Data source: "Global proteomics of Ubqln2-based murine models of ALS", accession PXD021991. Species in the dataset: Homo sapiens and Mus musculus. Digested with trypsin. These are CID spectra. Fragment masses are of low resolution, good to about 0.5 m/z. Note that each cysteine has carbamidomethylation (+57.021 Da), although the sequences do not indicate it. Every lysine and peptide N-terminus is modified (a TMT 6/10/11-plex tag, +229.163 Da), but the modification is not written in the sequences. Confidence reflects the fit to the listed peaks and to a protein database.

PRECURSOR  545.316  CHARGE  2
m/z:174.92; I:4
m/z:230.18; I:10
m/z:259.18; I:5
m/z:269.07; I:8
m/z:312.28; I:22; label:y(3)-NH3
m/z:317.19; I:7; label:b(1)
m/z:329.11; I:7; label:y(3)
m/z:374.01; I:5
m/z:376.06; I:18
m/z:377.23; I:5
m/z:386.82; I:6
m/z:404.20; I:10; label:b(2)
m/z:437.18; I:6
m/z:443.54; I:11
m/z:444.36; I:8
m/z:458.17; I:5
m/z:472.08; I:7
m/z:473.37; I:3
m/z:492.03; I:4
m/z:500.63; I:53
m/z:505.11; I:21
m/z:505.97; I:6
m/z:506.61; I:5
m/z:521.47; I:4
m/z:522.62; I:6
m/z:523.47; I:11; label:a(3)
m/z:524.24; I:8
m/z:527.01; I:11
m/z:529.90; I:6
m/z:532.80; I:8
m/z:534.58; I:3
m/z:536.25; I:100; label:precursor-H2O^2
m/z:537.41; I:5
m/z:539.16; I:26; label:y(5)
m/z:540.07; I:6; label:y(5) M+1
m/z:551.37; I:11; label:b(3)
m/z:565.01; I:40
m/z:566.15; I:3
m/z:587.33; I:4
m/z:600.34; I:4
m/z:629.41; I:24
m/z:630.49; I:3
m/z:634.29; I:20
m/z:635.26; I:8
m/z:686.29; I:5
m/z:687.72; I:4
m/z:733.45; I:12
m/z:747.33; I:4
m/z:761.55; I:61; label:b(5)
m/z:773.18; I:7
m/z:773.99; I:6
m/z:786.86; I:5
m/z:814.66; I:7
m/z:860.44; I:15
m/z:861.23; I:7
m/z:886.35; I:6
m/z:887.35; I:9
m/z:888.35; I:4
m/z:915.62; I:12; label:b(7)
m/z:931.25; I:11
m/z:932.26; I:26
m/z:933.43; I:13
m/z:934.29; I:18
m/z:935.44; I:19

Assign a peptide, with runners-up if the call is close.
- SSFPLPGR [0.90]